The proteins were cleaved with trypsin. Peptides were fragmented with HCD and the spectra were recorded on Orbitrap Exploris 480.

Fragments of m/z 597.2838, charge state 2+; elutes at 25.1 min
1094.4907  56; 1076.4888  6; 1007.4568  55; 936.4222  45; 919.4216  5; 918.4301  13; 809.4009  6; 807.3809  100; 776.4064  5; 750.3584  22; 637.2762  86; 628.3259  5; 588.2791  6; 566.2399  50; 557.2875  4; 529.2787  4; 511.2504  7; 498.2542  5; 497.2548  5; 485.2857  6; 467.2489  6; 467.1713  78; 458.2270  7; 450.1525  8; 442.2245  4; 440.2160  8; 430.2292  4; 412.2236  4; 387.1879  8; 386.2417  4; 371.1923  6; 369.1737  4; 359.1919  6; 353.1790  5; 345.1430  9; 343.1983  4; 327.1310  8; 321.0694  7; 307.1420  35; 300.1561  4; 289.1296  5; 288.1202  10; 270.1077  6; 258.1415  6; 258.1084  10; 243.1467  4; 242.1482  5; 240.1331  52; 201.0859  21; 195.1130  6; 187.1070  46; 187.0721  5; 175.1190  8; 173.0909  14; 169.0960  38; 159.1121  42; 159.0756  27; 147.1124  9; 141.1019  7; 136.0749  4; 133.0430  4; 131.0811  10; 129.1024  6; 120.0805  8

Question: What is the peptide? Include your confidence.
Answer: VSAEGLAVC(+57.02)C(+57.02)K [near certain, 99%]

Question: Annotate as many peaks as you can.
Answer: 147.1124 (y1) | 307.1420 (y2) | 467.1713 (y3) | 566.2399 (y4) | 637.2762 (y5) | 750.3584 (y6) | 807.3809 (y7) | 936.4222 (y8) | 1007.4568 (y9) | 1094.4907 (y10) | 187.1070 (b2) | 258.1415 (b3) | 387.1879 (b4) | 557.2875 (b6) | 628.3259 (b7) | 129.1024 (y1-H2O) | 289.1296 (y2-H2O) | 1076.4888 (y10-H2O) | 169.0960 (b2-H2O) | 240.1331 (b3-H2O) | 369.1737 (b4-H2O) | 159.1121 (a2) | 359.1919 (a4) | 588.2791 (p-H2O++) | 131.0811 (SA-CO internal) | 159.0756 (SA internal) | 173.0909 (AE-CO internal) | 187.0721 (EG internal) | 201.0859 (AE internal) | 242.1482 (GLA internal) | 258.1084 (AEG internal) | 300.1561 (EGL internal) | 321.0694 (C(+57.02)C(+57.02) internal) | 371.1923 (AEGL internal) | 133.0430 (imm. C(cam))

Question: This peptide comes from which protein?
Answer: Cullin-associated NEDD8-dissociated protein 1 (cand-1, G5ED41), residues 565 to 575.

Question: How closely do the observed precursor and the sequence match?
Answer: Taking 597.2863 as the calculated m/z, the error equals -4.2 ppm.

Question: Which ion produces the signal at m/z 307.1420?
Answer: m/z 307.1420 corresponds to y2, i.e. the last 2 residues (CK), charge 1+.

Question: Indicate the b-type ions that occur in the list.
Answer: b2, b3, b4, b6 and b7.